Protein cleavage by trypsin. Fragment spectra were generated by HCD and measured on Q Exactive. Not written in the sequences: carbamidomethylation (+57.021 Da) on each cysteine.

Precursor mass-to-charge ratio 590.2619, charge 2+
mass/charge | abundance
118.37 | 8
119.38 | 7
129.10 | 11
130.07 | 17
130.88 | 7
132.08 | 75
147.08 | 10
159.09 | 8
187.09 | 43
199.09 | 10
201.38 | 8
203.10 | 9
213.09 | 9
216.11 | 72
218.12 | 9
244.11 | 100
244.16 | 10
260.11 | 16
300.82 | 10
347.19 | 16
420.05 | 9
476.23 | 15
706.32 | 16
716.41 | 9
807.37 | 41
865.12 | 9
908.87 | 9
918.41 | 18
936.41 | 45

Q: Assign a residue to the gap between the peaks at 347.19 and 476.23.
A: The gap amounts to 129.04; the matching residue is glutamate (E) at residue mass 129.04.

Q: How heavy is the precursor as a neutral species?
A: 1178.509 Da, the result of (m/z minus 1.00728) times 2.

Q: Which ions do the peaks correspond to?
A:
y(3)+: 347.19
y(4)+: 476.23
y(6)+: 706.32
y(7)+: 807.37
y(8)+: 936.41
b(2)+: 244.11
y(1)-H2O+: 129.10
y(8)-H2O+: 918.41
a(2)+: 216.11
internal TT: 203.10
Imm-W: 159.09

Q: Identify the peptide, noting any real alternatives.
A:
1) GWETTEEAEK	99%

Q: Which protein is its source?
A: Methyltransferase (LOC112284584, A9SWV7), residues 300 to 309.

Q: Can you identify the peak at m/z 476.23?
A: Identity of m/z 476.23: y(4)+ - the last 4 residues (EAEK), charge 1+.